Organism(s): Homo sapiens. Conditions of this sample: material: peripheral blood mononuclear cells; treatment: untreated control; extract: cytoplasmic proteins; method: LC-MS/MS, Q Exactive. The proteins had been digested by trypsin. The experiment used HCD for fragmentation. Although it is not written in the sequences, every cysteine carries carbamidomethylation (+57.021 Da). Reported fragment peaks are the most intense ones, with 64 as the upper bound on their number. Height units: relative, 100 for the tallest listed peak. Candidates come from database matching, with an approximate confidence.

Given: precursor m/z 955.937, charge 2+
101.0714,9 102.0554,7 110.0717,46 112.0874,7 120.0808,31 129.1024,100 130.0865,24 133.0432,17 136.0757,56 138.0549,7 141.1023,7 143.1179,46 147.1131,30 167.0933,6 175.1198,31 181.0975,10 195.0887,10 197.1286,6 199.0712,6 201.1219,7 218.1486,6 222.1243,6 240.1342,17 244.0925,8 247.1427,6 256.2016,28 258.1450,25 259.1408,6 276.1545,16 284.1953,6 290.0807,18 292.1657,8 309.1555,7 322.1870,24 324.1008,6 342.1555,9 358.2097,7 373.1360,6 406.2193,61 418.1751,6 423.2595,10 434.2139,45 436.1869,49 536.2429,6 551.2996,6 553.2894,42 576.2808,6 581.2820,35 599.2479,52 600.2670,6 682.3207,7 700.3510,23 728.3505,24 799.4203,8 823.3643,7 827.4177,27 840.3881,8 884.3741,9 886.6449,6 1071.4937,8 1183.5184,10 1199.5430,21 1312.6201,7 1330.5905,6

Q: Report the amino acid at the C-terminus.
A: Lysine (K).

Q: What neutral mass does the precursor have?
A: Neutral mass: 1909.859 Da; formula: (m/z − 1.00728) × 2.

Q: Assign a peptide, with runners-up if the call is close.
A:
* (pyro)-QKGHFFVEDQIYCEK, 0.99

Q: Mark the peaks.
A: y1 (147.1131), y2 (276.1545), y3 (436.1869), y4 (599.2479), y6 (840.3881), y9 (1183.5184), y10 (1330.5905), b2 (240.1342), b4 (434.2139), b5 (581.2820), b6 (728.3505), b7 (827.4177), b9 (1071.4937), b9 2+ (536.2429), b10 (1199.5430), b10 2+ (600.2670), b11 (1312.6201), y1-H2O (129.1024), y1-NH3 (130.0865), y2-H2O (258.1450), y3-H2O (418.1751), y6-NH3 (823.3643), b2-H2O (222.1243), a4 (406.2193), a5 (553.2894), a6 (700.3510), a7 (799.4203), internal GH-CO (167.0933), internal GH (195.0887), internal DQ (244.0925), internal FV (247.1427), internal CE (290.0807), internal YC (324.1008), internal GHF (342.1555), internal EDQ (373.1360), imm. Q (101.0714), imm. E (102.0554), imm. H (110.0717), imm. F (120.0808), imm. C(cam) (133.0432), imm. Y (136.0757)

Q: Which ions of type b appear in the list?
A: b2, b4, b5, b6, b7, b9, b10 and b11.